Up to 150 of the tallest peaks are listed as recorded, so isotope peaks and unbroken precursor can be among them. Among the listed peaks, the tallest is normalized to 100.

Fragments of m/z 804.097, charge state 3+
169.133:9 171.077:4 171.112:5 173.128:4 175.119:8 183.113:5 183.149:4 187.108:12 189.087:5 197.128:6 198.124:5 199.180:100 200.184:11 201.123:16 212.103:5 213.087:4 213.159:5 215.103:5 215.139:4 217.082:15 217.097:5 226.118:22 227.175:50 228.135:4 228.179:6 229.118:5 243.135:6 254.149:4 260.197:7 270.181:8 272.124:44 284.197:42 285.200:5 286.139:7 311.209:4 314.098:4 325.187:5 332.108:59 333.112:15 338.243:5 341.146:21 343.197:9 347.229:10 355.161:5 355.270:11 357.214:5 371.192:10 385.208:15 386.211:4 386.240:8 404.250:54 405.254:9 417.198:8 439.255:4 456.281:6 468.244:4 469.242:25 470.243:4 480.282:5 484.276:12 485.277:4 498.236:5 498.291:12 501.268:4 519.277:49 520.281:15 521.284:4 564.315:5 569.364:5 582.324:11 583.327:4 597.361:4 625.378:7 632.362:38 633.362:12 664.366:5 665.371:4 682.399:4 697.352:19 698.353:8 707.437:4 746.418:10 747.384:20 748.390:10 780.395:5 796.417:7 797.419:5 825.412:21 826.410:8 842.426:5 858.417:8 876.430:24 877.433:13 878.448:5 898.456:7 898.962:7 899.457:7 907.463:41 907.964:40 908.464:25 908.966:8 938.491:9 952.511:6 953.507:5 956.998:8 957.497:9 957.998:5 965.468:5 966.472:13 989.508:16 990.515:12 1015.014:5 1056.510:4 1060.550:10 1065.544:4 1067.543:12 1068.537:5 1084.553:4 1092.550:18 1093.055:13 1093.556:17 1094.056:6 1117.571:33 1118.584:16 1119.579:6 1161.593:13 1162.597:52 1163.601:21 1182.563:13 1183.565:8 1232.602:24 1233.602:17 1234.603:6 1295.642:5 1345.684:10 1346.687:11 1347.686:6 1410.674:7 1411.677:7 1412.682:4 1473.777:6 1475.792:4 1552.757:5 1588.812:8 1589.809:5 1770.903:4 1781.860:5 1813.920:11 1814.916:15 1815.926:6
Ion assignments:
mz,ion
169.133,int(VP-CO)
171.112,int(LG)
173.128,int(SL-CO)
183.113,int(SL-H2O)
187.108,int(VD-CO)
197.128,int(VP)
198.124,int(PQ-CO)
199.180,a2
200.184,a2 iso1
201.123,int(SL)
215.103,int(VD)
215.139,int(LE-CO)
226.118,int(PQ)
227.175,b2
228.179,b2 iso1
229.118,int(LD)
243.135,int(LE)
260.197,y2
270.181,int(LGV)
272.124,int(GVD)
284.197,b3
285.200,b3 iso1
286.139,int(LDG)
325.187,int(VPQ)
341.146,int(PQD)
347.229,y3
357.214,int(DKL)
371.192,int(GVDV)
385.208,int(LGVD)
386.211,int(LGVD) iso1
386.240,y4-H2O
404.250,y4
405.254,y4 iso1
469.242,int(PQDK)
470.243,int(PQDK) iso1
480.282,b5-H2O
498.291,b5
501.268,y5-H2O
519.277,y5
520.281,y5 iso1
521.284,y5 iso2
569.364,a6
582.324,int(PQDKL)
583.327,int(PQDKL) iso1
597.361,b6
632.362,y6
633.362,y6 iso1
697.352,int(PQDKLD)
698.353,int(PQDKLD) iso1
747.384,y7
748.390,y7 iso1
858.417,y8-H2O
876.430,y8
877.433,y8 iso1
898.456,y17-H2O++
898.962,y17-H2O++ iso1
899.457,y17-H2O++ iso2
907.463,y17++
907.964,y17++ iso1
908.464,y17++ iso2
908.966,y17++ iso3
956.998,y18++
957.497,y18++ iso1
957.998,y18++ iso2
989.508,y9
990.515,y9 iso1
1060.550,y10
1092.550,y21++
1093.055,y21++ iso1
1093.556,y21++ iso2
1094.056,y21++ iso3
1117.571,y11
1232.602,y12
1233.602,y12 iso1
1234.603,y12 iso2
1345.684,y13
1346.687,y13 iso1
1347.686,y13 iso2
1473.777,y14
1588.812,y15
1589.809,y15 iso1
1813.920,y17
1814.916,y17 iso1
1815.926,y17 iso2
Candidate sequences:
  ILGVDVPQDKLDGALEDLN(+0.98)GSLK: 99%
Chemical formula: C105H176N26O38
Matched intensity: 69%
Bonds covered: 18 of 22
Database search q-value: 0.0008
Precursor neutral mass: 2409.269 Da
Residues the ladder does not order: V4-D5, P7-Q8, L22-K23

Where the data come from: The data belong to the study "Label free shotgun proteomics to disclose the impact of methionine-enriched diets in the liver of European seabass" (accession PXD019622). Material from Dicentrarchus labrax was analysed. Recorded for this sample: material: liver; time: 85 days of feeding. Proteins were digested with trypsin. Instrument for these spectra: Q Exactive.